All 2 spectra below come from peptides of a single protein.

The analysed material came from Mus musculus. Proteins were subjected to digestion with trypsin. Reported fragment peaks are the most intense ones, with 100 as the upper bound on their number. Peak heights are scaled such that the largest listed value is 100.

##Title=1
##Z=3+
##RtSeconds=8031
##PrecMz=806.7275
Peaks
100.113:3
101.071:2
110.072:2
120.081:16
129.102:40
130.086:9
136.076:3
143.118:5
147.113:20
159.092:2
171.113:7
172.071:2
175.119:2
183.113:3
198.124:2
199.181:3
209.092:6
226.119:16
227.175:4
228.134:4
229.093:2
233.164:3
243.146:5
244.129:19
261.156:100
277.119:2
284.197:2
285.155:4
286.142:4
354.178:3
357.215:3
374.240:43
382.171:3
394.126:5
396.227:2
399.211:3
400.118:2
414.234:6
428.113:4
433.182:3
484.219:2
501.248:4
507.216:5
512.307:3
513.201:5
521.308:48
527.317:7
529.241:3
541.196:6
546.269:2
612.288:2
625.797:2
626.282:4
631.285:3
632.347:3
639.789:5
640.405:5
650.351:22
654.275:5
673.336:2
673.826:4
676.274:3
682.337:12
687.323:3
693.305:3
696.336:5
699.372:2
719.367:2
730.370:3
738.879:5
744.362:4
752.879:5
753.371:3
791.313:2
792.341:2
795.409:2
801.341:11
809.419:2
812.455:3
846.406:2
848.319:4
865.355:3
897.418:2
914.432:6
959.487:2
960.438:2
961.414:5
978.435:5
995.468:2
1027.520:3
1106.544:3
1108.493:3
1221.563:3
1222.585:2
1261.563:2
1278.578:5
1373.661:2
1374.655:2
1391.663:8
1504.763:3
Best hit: IGNNFM(ox)DGLKDGIILC(triox)EFINK
P(correct): 90%
Fragment annotation: {"261.156": "y_2", "521.308": "y_4", "374.240": "y_3", "129.102": "y_1-H2O", "650.351": "y_5", "147.113": "y_1", "244.129": "y_2-NH3", "120.081": "F immonium", "801.341": "y_6", "130.086": "y_1-NH3", "1391.663": "b_13", "171.113": "b_2", "541.196": "LC(triox)EF internal", "914.432": "y_7", "414.234": "DGLK internal", "507.216": "ILC(triox)E internal", "143.118": "a_2", "752.879": "b_14^2", "961.414": "b_9-NH3", "696.336": "b_13^2", "978.435": "b_9", "1278.578": "b_12", "243.146": "y_2-H2O", "394.126": "LC(triox)E internal", "639.789": "b_12^2", "744.362": "b_14-NH3^2", "428.113": "C(triox)EF internal", "286.142": "DGL internal", "228.134": "IN internal", "227.175": "II internal", "848.319": "b_8-NH3", "285.155": "b_3", "357.215": "y_3-NH3", "676.274": "b_6-NH3", "382.171": "b_4-NH3", "632.347": "y_5-H2O", "687.323": "b_13-H2O^2", "1221.563": "b_11", "199.181": "II-CO internal", "1027.520": "y_8", "529.241": "b_5-NH3", "693.305": "b_6", "433.182": "GNNF internal", "631.285": "b_12-NH3^2", "865.355": "b_8", "546.269": "b_5", "1261.563": "b_12-NH3", "1374.655": "b_13-H2O+i", "1373.661": "b_13-H2O", "809.419": "b_15^2", "277.119": "EF internal", "229.093": "NN internal", "284.197": "GII internal", "172.071": "GN internal"}

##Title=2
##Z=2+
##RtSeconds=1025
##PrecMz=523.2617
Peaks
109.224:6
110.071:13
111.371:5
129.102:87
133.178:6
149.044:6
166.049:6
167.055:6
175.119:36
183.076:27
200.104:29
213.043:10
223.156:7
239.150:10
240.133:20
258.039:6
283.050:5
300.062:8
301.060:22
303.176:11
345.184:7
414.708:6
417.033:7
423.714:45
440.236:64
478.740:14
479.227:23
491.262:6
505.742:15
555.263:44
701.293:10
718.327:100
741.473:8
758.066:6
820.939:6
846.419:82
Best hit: AQKYDHQR
P(correct): 99%
Fragment annotation: {"718.327": "y_5", "846.419": "y_6", "440.236": "y_3", "423.714": "y_6^2", "555.263": "y_4", "175.119": "y_1", "200.104": "b_2", "183.076": "b_2-NH3", "479.227": "y_7-NH3^2", "478.740": "y_7-H2O^2", "110.071": "H immonium", "303.176": "y_2", "701.293": "y_5-NH3", "491.262": "b_4", "414.708": "y_6-H2O^2"}

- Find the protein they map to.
  Calponin-1 (Cnn1, Q08091).

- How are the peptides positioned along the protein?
  AQKYDHQR (23-30), IGNNFMDGLKDGIILCEFINK (46-66).

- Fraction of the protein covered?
  29/297 residues (10%).